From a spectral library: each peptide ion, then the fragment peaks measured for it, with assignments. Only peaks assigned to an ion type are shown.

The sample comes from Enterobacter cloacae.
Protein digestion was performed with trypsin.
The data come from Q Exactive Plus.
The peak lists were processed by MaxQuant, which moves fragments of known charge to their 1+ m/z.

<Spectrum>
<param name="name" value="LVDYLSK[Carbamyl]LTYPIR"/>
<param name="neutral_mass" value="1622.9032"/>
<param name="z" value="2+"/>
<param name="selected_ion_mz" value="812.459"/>
<mz>136.076 175.119 185.165 201.124 213.160 251.103 279.098 328.187 368.229 378.166 385.256 392.183 463.256 491.252 548.320 604.338 649.370 762.455 916.532 933.551 1003.560 1020.586 1116.645 1133.671 1279.706 1296.734 1394.741 1411.774</mz>
<rel>33 45 57 11 27 15 17 58 7 13 62 24 25 17 48 11 61 58 7 24 39 100 12 44 7 14 23 15</rel>
<label>"immonium Y" "y1" "a2" "int(LS)" "b2" "int(DY-CO)" "int(DY)" "b3" "y3-NH3" "int(VDY)" "y3" "int(DYL)" "a4" "b4" "y4" "b5" "y5" "y6" "y7-NH3" "y7" "y8-NH3" "y8" "y9-NH3" "y9" "y10-NH3" "y10" "y11-NH3" "y11"</label>
</Spectrum>
Confidence: 0.90

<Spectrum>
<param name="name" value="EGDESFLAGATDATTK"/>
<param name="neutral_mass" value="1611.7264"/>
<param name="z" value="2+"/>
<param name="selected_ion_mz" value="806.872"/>
<mz>120.081 129.103 130.086 147.113 217.082 245.077 284.088 302.099 349.208 413.131 420.244 500.164 535.273 636.319 647.229 707.357 764.380 835.416 930.487 948.504 1095.574 1182.601</mz>
<rel>13 31 6 11 5 11 17 10 9 9 11 7 5 15 5 10 100 84 4 51 28 12</rel>
<label>"immonium F" "y1-H2O" "y1-NH3" "y1" "int(ES)" "int(DE)" "b3-H2O" "b3" "y3" "b4-H2O" "y4" "b5-H2O" "y5" "y6" "b6-H2O" "y7" "y8" "y9" "y10-H2O" "y10" "y11" "y12"</label>
</Spectrum>
Confidence: 0.99

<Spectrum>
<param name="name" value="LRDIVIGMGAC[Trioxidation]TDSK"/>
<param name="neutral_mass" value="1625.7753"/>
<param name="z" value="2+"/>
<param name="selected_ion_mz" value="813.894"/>
<mz>129.103 130.086 147.114 234.145 253.167 331.163 349.173 385.221 450.221 498.305 569.378 597.372 601.215 682.465 710.457 711.259 729.279 767.487 917.329 1026.592</mz>
<rel>17 10 15 47 8 10 90 19 45 28 19 74 26 28 100 7 14 20 17 13</rel>
<label>"y1-H2O" "y1-NH3" "y1" "y2" "b2-NH3" "y3-H2O" "y3" "b3" "y4" "b4" "a5" "b5" "y5" "a6" "b6" "y7-H2O" "y7" "b7" "y9" "b10"</label>
</Spectrum>
Confidence: 0.90